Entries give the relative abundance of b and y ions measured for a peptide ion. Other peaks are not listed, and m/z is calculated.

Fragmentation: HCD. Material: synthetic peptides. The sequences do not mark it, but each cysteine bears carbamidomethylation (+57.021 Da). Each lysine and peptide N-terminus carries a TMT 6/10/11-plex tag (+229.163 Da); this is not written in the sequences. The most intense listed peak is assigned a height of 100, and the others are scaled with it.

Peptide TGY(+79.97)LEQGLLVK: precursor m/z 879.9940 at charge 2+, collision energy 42
331.218  27 (b_1)
376.276  100 (y_1)
388.239  29 (b_2)
475.344  44 (y_2)
588.428  29 (y_3)
631.269  38 (b_3)
701.512  7 (y_4)
744.353  16 (b_4)
758.534  22 (y_5)
873.396  23 (b_5)
886.592  9 (y_6)
1001.454  13 (b_6)
1015.635  5 (y_7)
1058.476  20 (b_7)
1128.719  3 (y_8)
1171.560  12 (b_8)
1284.644  5 (b_9)
1383.712  2 (b_10)

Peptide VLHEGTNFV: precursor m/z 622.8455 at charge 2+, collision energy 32
118.086  1 (y_1)
265.155  13 (y_2)
329.239  8 (b_1)
354.716  17 (b_4²⁺)
379.198  2 (y_3)
383.226  23 (b_5²⁺)
433.750  21 (b_6²⁺)
442.323  20 (b_2)
490.772  100 (b_7²⁺)
564.306  44 (b_8²⁺)
579.382  30 (b_3)
708.424  16 (b_4)
765.446  9 (b_5)
866.493  5 (b_6)
980.536  6 (b_7)

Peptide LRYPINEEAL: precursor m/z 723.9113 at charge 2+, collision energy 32
132.102  7 (y_1)
203.139  10 (y_2)
332.182  1 (y_3)
343.254  2 (b_1)
436.781  4 (b_5²⁺)
493.803  8 (b_6²⁺)
499.355  4 (b_2)
558.324  23 (b_7²⁺)
622.845  100 (b_8²⁺)
658.364  57 (b_9²⁺)
662.419  3 (b_3)
785.404  2 (y_7)
872.556  3 (b_5)
986.598  3 (b_6)
1104.568  2 (y_9)
1115.641  4 (b_7)
1244.684  5 (b_8)
1315.721  1 (b_9)

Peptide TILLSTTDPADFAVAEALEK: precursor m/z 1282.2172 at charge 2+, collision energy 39
331.218  50 (b_1)
376.276  44 (y_1)
444.302  79 (b_2)
505.318  24 (y_2)
557.386  100 (b_3)
618.402  19 (y_3)
670.470  55 (b_4)
689.440  30 (y_4)
757.502  28 (b_5)
818.482  17 (y_5)
858.550  9 (b_6)
889.519  36 (y_6)
959.597  8 (b_7)
988.588  14 (y_7)
1059.625  9 (y_8)
1074.624  59 (b_8)
1206.693  17 (y_9)
1321.720  6 (y_10)
1357.741  8 (b_11)
1489.810  36 (y_12)
1504.810  3 (b_12)
1575.847  3 (b_13)
1705.885  3 (y_14)

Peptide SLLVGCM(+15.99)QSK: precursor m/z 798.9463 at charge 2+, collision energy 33
317.202  41 (b_1)
376.276  34 (y_1)
430.286  60 (b_2)
463.308  26 (y_2)
543.370  100 (b_3)
591.366  15 (y_3)
642.439  75 (b_4)
699.460  14 (b_5)
859.491  12 (b_6)
898.432  4 (y_5)
955.454  29 (y_6)
1054.522  14 (y_7)
1167.606  7 (y_8)
1280.690  3 (y_9)

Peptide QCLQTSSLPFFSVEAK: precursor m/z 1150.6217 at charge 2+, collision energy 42
358.229  93 (b_1)
376.276  67 (y_1)
447.313  69 (y_2)
518.259  100 (b_2)
576.355  38 (y_3)
631.344  50 (b_3)
675.424  16 (y_4)
759.402  65 (b_4)
762.456  22 (y_5)
860.450  26 (b_5)
909.524  12 (y_6)
947.482  24 (b_6)
1034.514  26 (b_7)
1056.593  3 (y_7)
1147.598  11 (b_8)
1153.646  23 (y_8)

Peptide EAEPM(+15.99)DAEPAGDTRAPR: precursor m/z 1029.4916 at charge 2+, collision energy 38
175.119  5 (y_1)
272.172  14 (y_2)
343.209  13 (y_3)
359.213  34 (b_1)
430.250  33 (b_2)
470.752  5 (y_9²⁺)
499.310  7 (y_4)
559.292  100 (b_3)
570.791  17 (y_11²⁺)
600.358  65 (y_5)
656.345  6 (b_4)
750.349  4 (y_14²⁺)
918.408  12 (b_6)
940.496  19 (y_9)
1118.487  5 (b_8)
1140.576  18 (y_11)

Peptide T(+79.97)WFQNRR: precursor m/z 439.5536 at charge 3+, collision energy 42
166.114  3 (y_2²⁺)
175.119  100 (y_1)
223.135  7 (y_3²⁺)
287.164  8 (y_4²⁺)
331.220  28 (y_2)
360.699  32 (y_5²⁺)
453.738  22 (y_6²⁺)
573.322  3 (y_4)
720.390  4 (y_5)
906.469  2 (y_6)